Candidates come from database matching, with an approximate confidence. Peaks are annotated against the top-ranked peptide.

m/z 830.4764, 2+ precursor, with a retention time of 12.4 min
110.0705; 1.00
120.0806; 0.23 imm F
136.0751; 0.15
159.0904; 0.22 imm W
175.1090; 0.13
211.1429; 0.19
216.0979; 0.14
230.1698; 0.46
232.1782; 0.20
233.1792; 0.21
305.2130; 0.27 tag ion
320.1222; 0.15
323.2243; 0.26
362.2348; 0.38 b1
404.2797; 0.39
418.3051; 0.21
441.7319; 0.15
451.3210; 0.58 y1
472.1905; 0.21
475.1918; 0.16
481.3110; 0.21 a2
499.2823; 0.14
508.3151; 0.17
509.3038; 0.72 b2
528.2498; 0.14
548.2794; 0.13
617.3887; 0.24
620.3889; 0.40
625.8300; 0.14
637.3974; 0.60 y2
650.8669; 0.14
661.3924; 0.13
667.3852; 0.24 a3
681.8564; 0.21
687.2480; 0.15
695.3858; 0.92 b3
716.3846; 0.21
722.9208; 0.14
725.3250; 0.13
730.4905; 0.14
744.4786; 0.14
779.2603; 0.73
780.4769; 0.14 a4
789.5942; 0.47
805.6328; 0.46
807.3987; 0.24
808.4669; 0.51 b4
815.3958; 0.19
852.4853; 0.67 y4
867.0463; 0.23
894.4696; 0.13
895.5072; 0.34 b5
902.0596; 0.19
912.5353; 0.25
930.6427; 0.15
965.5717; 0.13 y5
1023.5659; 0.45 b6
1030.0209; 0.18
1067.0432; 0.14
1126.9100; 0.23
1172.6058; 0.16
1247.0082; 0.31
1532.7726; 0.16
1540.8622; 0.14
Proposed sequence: (tmtpro)-GFWLSQWK(tmtpro)
ID confidence: 0.99
Modified residues: a TMTpro tag on the N-terminus and a TMTpro tag on K8; Intensity explained: 37%; From protein: Enoyl-[acyl-carrier-protein] reductase, mitochondrial (MECR, Q9BV79); Residues: 309-316; Taxon: Homo sapiens; Observed mass: 1658.938 Da; Order not shown by the fragments: none

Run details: organism=Homo sapiens. Protease for the digest: trypsin. How were the spectra acquired? On Orbitrap Astral, using HCD.